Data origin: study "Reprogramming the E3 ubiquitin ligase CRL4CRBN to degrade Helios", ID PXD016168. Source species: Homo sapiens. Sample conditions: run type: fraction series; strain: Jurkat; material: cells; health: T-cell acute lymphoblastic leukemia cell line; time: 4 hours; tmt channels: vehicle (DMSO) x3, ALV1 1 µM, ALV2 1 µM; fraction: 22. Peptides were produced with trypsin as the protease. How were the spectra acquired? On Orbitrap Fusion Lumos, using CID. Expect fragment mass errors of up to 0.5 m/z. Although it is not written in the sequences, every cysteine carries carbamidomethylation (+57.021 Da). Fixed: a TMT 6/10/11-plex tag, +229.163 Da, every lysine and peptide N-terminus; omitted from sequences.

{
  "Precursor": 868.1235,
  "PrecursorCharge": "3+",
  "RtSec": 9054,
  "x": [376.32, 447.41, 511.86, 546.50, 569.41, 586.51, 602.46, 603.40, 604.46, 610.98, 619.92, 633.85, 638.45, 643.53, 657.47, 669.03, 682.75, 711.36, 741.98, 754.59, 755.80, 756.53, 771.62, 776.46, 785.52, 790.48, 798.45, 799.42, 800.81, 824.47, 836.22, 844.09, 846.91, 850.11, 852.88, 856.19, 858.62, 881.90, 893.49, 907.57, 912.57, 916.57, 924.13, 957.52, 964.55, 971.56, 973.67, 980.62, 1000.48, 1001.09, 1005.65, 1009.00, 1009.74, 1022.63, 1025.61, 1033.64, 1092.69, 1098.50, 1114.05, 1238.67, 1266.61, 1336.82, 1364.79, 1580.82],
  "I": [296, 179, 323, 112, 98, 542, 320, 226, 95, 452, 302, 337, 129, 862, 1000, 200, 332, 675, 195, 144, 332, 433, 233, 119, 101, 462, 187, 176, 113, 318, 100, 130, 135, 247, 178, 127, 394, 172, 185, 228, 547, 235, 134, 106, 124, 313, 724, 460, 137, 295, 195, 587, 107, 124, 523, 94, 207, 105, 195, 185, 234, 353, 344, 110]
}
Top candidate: GAALDVHES[Formyl]EPFSFSQGPLK - 0.85; alternatively another sequence or form - 0.15
Mods: formylation on S9
Explained intensity: 60%
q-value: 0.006
Taxon: Homo sapiens
Stretches of unproven order: G1-D5, S9-E10, P18-L19
Fragment assignments: 376.32 (y1), 447.41 (b7 2+), 511.86 (b8 2+), 569.41 (b9 2+ or y3-NH3), 586.51 (y3), 633.85 (b10 2+), 643.53 (y4), 657.47 (b5), 669.03 (y10 2+), 682.75 (b11 2+), 754.59 (y5-NH3), 755.80 (b12 2+), 756.53 (b6), 771.62 (y5), 790.48 (b13-H2O 2+ or y12 2+), 858.62 (y6), 893.49 (b7), 907.57 (b15-H2O 2+), 916.57 (b15 2+), 924.13 (y14 2+), 964.55 (y15-H2O 2+), 971.56 (b16-H2O 2+), 973.67 (y15 2+), 980.62 (b16 2+), 1005.65 (y7), 1009.00 (b17 2+), 1022.63 (b8), 1092.69 (y8), 1114.05 (b19 2+ or y18-H2O 2+), 1266.61 (b10), 1336.82 (y10), 1580.82 (y12)